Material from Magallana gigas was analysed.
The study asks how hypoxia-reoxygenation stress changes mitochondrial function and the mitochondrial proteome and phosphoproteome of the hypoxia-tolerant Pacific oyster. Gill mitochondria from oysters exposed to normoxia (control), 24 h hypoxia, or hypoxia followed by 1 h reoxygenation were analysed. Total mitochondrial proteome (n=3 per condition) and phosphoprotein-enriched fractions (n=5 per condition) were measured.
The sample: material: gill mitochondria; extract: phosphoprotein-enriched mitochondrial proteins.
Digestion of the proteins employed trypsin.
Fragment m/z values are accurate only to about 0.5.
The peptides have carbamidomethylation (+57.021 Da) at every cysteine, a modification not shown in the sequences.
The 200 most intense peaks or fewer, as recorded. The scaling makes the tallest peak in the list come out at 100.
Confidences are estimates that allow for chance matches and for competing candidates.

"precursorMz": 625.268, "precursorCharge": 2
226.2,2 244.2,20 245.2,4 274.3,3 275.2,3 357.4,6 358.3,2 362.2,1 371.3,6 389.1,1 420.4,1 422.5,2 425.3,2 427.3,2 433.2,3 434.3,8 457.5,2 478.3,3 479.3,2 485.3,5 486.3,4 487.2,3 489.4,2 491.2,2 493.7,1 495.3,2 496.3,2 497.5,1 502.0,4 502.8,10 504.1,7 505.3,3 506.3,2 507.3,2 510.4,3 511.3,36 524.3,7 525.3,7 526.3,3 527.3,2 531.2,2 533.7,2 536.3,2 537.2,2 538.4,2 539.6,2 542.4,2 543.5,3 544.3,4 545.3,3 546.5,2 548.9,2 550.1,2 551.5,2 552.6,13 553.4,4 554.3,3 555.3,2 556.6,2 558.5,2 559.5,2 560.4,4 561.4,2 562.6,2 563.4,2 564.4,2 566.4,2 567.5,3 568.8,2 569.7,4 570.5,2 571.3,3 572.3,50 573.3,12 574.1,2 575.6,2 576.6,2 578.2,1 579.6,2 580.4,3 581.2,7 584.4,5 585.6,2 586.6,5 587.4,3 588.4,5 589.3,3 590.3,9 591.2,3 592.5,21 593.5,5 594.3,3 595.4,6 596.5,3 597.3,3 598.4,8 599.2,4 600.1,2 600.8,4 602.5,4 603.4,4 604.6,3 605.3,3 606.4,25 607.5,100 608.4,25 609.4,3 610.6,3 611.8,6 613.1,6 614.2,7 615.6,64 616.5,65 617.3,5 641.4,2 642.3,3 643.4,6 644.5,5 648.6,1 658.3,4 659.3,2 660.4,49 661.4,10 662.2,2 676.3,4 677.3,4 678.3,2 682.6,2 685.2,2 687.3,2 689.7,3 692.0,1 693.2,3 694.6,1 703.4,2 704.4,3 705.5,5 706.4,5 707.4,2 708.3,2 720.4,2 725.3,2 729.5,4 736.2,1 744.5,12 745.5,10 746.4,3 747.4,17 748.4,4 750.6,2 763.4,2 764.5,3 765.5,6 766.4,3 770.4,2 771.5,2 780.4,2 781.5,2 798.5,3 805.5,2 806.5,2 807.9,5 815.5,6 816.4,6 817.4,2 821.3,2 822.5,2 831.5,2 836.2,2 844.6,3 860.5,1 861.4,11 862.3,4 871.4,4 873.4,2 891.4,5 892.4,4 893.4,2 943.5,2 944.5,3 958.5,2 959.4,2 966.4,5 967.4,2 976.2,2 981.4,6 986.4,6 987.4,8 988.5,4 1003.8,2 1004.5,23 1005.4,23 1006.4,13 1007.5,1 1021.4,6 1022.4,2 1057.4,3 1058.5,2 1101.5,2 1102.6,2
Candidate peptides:
1) EVCNSPECVR [almost certain, 99%]
Modifications: only the fixed ones
Theoretical neutral mass: 1248.5227 Da
Share of listed intensity explained: 27%
Backbone bonds with an ion: 6 of 9
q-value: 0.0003
Precursor neutral mass: 1248.521 Da
Order not shown by the fragments: E1-V2, P6-E7, V9-R10
Fragment assignments:
616.5,precursor-H2O(2+)
572.3,b5-H2O
660.4,y5
511.3,y8(2+)
1004.5,y8-NH3
747.4,y6
573.3,b5-H2O isotope
861.4,y7
661.4,y5 isotope
590.3,b5
434.3,y3
371.3,b3-H2O
485.3,b4-H2O
862.3,y7 isotope
748.4,y6 isotope
274.3,y2
591.2,b5 isotope
1102.6,y9-H2O